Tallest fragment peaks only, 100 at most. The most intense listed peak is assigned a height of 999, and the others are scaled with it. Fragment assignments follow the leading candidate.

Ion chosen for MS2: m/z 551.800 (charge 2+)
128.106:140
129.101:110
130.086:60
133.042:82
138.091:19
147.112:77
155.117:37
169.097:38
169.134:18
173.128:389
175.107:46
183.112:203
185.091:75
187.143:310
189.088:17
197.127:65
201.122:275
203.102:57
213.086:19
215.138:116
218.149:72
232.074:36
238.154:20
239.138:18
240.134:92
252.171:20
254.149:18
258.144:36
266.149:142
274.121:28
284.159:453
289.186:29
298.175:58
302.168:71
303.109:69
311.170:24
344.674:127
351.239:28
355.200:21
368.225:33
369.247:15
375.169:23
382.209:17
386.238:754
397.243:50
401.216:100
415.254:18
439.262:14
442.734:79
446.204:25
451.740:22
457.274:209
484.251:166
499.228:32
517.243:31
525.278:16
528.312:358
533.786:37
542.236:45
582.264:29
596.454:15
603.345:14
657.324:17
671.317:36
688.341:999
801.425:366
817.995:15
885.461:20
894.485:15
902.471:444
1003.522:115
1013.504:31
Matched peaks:
147.112,y1 +K
218.149,y2 +A
289.186,y3 +A
386.238,y4 +P
457.274,y5 +A
528.312,y6 +A
688.341,y7 +C(cam)
344.674,y7++
801.425,y8 +L
401.216,y8++
902.471,y9 +T
451.740,y9++
1003.522,y10 +T
201.122,b2 +VT
302.168,b3 +T
415.254,b4 +L
129.101,y1-H2O
130.086,y1-NH3
368.225,y4-H2O
671.317,y7-NH3
442.734,y9-H2O++
183.112,b2-H2O
284.159,b3-H2O
397.243,b4-H2O
173.128,a2
169.097,int AP
175.107,int TT-CO
185.091,int TT-H2O
187.143,int TL-CO
197.127,int TL-H2O
203.102,int TT
215.138,int TL
232.074,int C(cam)A
240.134,int AAP
274.121,int LC(cam)
303.109,int C(cam)AA
311.170,int AAPA
375.169,int TLC(cam)
446.204,int TLC(cam)A
133.042,immonium C(cam)
Likeliest peptide: VTTLC(cam)AAPAAK
Estimated probability: 99%
Modified residues: carbamidomethylation on C5 | Molecular formula: C47H83N13O15S | Share of listed intensity explained: 85% | Cleavages seen: 10 of 10 | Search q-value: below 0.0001 | Protein: WD repeat and FYVE domain-containing protein 2 (wdfy-2, Q18964) | Location: 250-260 | Order not shown by the fragments: none

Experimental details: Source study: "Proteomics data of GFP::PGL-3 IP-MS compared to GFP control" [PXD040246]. The biological source of the sample is Caenorhabditis elegans. Recorded for this sample: material: embryos; treatment: heat stress (26 °C); extract: GFP-Trap immunoprecipitation. Enzymatic digestion was performed using trypsin. The fragmentation method was HCD, and the measurements were made on Orbitrap Exploris 480.